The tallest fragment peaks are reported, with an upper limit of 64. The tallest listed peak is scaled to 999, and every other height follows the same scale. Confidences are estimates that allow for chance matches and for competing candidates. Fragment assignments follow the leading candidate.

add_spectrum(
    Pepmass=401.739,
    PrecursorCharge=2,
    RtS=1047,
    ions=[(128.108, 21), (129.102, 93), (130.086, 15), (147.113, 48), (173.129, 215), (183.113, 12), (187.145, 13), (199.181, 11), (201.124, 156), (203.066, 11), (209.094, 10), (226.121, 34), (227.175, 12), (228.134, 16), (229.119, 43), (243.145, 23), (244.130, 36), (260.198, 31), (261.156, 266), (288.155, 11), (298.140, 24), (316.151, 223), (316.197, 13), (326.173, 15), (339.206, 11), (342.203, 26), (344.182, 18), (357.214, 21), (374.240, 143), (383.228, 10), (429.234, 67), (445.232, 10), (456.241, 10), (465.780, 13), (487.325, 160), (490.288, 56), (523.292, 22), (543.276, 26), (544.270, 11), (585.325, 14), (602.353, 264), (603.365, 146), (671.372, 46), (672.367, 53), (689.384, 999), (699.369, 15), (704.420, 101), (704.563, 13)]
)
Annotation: {"147.113": "y1", "261.156": "y2", "374.240": "y3", "487.325": "y4", "602.353": "y5", "689.384": "y6", "201.124": "b2", "316.151": "b3", "429.234": "b4", "129.102": "y1-H2O", "130.086": "y1-NH3", "243.145": "y2-H2O", "244.130": "y2-NH3", "357.214": "y3-NH3", "585.325": "y5-NH3", "671.372": "y6-H2O", "183.113": "b2-H2O", "298.140": "b3-H2O", "173.129": "a2", "288.155": "a3", "199.181": "LL-CO internal", "203.066": "SD internal", "227.175": "LL internal", "228.134": "LN internal", "229.119": "DL internal", "342.203": "DLL internal"}
Proposed peptide: ISDLLNK
Posterior probability: 0.99
Could also be: none close
PTMs: none; Chemical formula: C35H63N9O12; Monoisotopic mass: 801.4596 Da; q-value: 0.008; Observed mass: 801.463 Da; Residues whose order the peaks leave open: none

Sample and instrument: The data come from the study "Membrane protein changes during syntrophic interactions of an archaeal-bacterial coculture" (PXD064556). Species in the dataset: Nitratidesulfovibrio vulgaris str. Hildenborough and Methanococcus maripaludis S2. Sample conditions: treatment: monoculture; material: whole cells; medium: CCMA medium, anaerobic, 37 °C; time: stationary phase. Protease used: trypsin. These are HCD spectra acquired on Orbitrap Exploris 480.